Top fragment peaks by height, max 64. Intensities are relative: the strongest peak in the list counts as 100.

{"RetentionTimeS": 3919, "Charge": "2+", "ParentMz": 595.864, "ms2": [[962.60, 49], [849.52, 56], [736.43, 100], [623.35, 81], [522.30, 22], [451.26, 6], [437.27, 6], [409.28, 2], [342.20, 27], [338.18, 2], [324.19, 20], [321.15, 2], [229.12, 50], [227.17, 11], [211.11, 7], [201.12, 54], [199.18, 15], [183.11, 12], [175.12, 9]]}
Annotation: y1 +R 175.12; y2 +Y 338.18; y3 +I 451.26; y4 +A 522.30; y5 +T 623.35; y6 +L 736.43; y7 +L 849.52; y8 +L 962.60; b2 +EV 229.12; b3 +L 342.20; y2-NH3 321.15; b2-H2O 211.11; b3-H2O 324.19; b4-H2O 437.27; a2 201.12; internal-LL-CO 199.18; internal-LL 227.17
Matches:
1. EVLLLTAIYR 99%
Mods: none
Formula: C56H95N13O15
Calculated monoisotopic mass: 1189.7071 Da
Matched intensity: 97%
Bonds covered: 8 of 9
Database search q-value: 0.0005
Observed mass: 1189.713 Da

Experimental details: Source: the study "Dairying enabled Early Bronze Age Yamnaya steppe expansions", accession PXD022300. Sample details: organism: Homo sapiens; material: dental calculus (ancient). The digesting enzyme was trypsin. The data come from Q Exactive HF.